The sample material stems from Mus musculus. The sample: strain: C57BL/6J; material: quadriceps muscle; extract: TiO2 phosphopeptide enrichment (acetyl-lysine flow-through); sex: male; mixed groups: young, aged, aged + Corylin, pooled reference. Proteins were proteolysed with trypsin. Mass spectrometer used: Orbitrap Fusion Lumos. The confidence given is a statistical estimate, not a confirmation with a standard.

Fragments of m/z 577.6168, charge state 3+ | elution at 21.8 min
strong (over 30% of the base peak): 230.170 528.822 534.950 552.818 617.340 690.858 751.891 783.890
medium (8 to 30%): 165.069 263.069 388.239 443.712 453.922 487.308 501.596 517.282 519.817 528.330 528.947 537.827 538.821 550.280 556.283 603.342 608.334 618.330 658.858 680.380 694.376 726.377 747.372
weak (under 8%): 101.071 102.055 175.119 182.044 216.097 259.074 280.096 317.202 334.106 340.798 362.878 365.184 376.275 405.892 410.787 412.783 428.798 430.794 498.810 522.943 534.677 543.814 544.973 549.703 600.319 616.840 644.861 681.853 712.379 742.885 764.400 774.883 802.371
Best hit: [TMT6plex]-SAETEK[TMT6plex]EM[Oxidation]ANM[Oxidation] (prob. 99%)
PTMs: a TMT 6/10/11-plex tag on the N-terminus, a TMT 6/10/11-plex tag on K6, oxidation on M8 and oxidation on M11
Cleavages seen: 9 of 10
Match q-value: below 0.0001
Assignments:
102.055	imm(E)
216.097	y2-CH4SO
230.170	intact tag
263.069	y2-NH3
280.096	y2
317.202	b1
334.106	y3-NH3
388.239	b2
517.282	b3
543.814	b6-H2O 2+
552.818	b6 2+
556.283	precursor-CH4SO 3+
600.319	b4-H2O
608.334	b7-H2O 2+
617.340	b7 2+
618.330	b4
681.853	b8-H2O 2+
690.858	b8 2+
726.377	b9 2+
747.372	b5
774.883	b10-NH3 2+